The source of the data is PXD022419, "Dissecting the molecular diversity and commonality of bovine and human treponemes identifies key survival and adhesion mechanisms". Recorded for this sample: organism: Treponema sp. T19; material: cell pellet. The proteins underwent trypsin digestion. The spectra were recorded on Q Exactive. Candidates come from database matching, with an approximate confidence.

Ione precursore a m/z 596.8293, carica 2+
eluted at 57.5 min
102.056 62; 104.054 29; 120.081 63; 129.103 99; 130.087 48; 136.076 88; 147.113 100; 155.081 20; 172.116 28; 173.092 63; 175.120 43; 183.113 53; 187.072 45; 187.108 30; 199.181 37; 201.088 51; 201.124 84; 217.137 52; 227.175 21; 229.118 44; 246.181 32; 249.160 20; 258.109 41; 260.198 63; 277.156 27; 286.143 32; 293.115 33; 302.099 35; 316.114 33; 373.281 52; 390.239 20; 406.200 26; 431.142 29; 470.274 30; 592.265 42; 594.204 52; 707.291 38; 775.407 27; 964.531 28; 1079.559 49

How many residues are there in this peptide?
A total of 10 residues.

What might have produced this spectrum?
IDGEEYLILK
Assignment confidence: firm
Alternatives: none close

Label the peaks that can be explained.
  147.11 y1+
  129.10 y1-H2O+
  136.08 Y immonium
  201.12 a2+
  260.20 y2+
  102.06 E immonium
  373.28 y3+
  1079.56 y9+
  130.09 y1-NH3+
  229.12 b2+
  707.29 b6+
  302.10 int DGE
  316.11 int GEE
  286.14 b3+
  431.14 int DGEE
  964.53 y8+
  406.20 int EYL
  390.24 int YLI

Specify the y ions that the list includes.
y1, y2, y3, y8 and y9.

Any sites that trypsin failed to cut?
Zero.

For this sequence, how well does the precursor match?
Taking 596.8266 as the calculated m/z, the error equals +4.5 ppm.